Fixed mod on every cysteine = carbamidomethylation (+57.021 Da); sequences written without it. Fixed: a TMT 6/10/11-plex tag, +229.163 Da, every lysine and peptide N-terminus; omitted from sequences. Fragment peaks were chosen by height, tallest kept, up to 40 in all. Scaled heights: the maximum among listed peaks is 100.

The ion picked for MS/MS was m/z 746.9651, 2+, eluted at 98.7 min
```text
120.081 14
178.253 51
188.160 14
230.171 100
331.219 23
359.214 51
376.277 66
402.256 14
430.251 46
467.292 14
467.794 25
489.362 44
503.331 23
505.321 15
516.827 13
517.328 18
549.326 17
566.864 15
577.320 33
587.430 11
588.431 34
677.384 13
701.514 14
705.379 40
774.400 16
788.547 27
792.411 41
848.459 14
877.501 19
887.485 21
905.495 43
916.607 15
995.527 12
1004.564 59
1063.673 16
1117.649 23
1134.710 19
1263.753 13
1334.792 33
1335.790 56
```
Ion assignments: {"376.277": "y1 +K", "489.362": "y2 +L", "588.431": "y3 +V", "701.514": "y4 +L", "788.547": "y5 +S", "916.607": "y6 +Q", "1063.673": "y7 +F", "1134.710": "y8 +A", "359.214": "b1 +E", "430.251": "b2 +A", "577.320": "b3 +F", "705.379": "b4 +Q", "792.411": "b5 +S", "905.495": "b6 +L", "1004.564": "b7 +V", "1117.649": "b8 +L", "774.400": "b5-18", "887.485": "b6-18", "331.219": "a1", "402.256": "a2", "549.326": "a3", "677.384": "a4", "877.501": "a6", "120.081": "imm. F", "230.171": "tag ion"}
Shortlist:
#1 EAFQSLVLK: 99%
Modifications: only the fixed ones | Precursor mass error: +6.0 ppm | Intensity explained: 71% | Backbone bonds with an ion: 8 of 8 | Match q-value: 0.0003 | Source protein: Adenylosuccinate lyase (Dhaf_1473, B8FP00) | Location: 387-395 | Organism: Desulfitobacterium hafniense | Observed mass: 1491.916 Da | Order not fixed by the main ion series: none

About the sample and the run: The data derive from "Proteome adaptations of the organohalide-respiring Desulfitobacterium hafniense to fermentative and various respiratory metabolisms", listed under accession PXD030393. Sampled organism(s): Desulfitobacterium hafniense DCB-2. Sample details: strain: DCB-2; material: cells; extract: OFF-Gel peptide fraction; fraction: 03. Peptides were produced with trypsin as the protease. Setup: Orbitrap Fusion Lumos, HCD.